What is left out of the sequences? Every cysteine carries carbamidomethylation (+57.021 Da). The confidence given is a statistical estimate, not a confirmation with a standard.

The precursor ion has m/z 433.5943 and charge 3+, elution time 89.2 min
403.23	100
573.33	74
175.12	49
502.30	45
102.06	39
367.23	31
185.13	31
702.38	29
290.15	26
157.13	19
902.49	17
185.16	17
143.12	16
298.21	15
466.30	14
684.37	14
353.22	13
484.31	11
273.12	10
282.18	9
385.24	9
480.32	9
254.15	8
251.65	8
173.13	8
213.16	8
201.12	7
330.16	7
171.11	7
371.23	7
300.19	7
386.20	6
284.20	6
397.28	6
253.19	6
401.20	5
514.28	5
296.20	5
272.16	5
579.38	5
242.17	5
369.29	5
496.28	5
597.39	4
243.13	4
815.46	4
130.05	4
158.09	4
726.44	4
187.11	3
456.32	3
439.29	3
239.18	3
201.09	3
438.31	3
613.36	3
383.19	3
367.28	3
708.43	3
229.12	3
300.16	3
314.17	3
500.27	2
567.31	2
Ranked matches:
- IALVSLEAVIDR, 99%
Mods: none
Molecular formula: C58H103N15O18
Intensity explained: 84%
Cleavages seen: 10 of 11
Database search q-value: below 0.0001
Protein's organism: Marchantia polymorpha
Observed mass: 1297.761 Da
Explained peaks: 175.12 y1, 290.15 y2, 403.23 y3, 502.30 y4, 251.65 y4^2, 573.33 y5, 702.38 y6, 815.46 y7, 902.49 y8, 185.13 b2, 298.21 b3, 397.28 b4, 484.31 b5, 597.39 b6, 726.44 b7, 158.09 y1-17, 273.12 y2-17, 386.20 y3-17, 684.37 y6-18, 466.30 b5-18, 579.38 b6-18, 708.43 b7-18, 157.13 a2, 369.29 a4, 456.32 a5, 143.12 int. AV-28, 171.11 int. AV, 173.13 int. SL-28, 185.16 int. LV-28, 187.11 int. VS, 201.09 int. EA, 201.12 int. SL, 213.16 int. LV, 229.12 int. ID, 243.13 int. LE, 282.18 int. LVS-18, 284.20 int. ALV, 300.19 int. LVS, 314.17 int. LEA, 330.16 int. SLE, 371.23 int. ALVS, 401.20 int. SLEA, 102.06 E immonium

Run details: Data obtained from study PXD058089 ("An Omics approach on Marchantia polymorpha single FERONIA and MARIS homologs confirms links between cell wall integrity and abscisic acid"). The sample comes from Marchantia polymorpha. Sample details: run type: fraction series; material: thallus with rhizoids; pooled conditions: Tak-1, Tak-2, Mpfer-1, Mpmri-1; extract: strong cation exchange fractionation; fraction: SCX fraction 8. Enzyme used for proteolysis: trypsin. Instrument = Q Exactive Plus; fragmentation = HCD.